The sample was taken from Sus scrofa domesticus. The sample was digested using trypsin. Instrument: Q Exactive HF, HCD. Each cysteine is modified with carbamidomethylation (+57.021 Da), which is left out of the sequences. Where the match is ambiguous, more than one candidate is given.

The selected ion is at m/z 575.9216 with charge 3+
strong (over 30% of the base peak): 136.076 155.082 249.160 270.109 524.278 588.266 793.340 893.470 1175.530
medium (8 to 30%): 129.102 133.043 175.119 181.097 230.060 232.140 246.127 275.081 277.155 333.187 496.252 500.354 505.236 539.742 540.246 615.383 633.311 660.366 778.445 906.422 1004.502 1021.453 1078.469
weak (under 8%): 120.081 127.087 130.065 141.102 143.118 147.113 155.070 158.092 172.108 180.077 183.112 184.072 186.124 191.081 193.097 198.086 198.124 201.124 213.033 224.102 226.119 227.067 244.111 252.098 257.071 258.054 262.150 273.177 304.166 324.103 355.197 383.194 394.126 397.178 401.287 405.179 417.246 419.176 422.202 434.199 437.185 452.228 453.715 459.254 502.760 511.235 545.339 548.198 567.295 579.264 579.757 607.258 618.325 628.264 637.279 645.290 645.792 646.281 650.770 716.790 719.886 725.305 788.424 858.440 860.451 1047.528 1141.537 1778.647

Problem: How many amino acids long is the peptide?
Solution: 14 residues long.

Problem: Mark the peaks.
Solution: y1 +R = 175.119; y2 +S = 262.150; y3 +A = 333.187; y4 +Y = 496.252; y5 +H = 633.311; y6 +C = 793.340; y6(2+) = 397.178; y7 +I = 906.422; y7(2+) = 453.715; y8 +D = 1021.453; y8(2+) = 511.235; y9 +G = 1078.469; y9(2+) = 539.742; y10 +P = 1175.530; y10(2+) = 588.266; y11(2+) +N = 645.290; y12(2+) +C = 725.305; b2 +LY = 277.155; b3 +C = 437.185; y1-17 = 158.092; y10-18(2+) = 579.264; y10-17(2+) = 579.757; y12-17(2+) = 716.790; b3-18 = 419.176; a2 = 249.160; internal-PG-28 = 127.087; internal-PG = 155.082; internal-PGD = 270.109; internal-CN = 275.081; internal-YC = 324.103; internal-PGDI = 383.194; immonium C(cam) = 133.043; immonium Y = 136.076; y9(2+) 13C = 540.246; y11(2+) 13C = 645.792

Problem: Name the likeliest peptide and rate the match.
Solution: LYCNPGDICHYASR (near certain)

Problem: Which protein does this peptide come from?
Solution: Collagen type IV alpha 2 chain (COL4A2, A0A8D0V5T4), residues 1700 to 1713; it is shared, with other genes numbering 2.

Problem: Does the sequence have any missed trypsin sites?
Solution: No site was missed.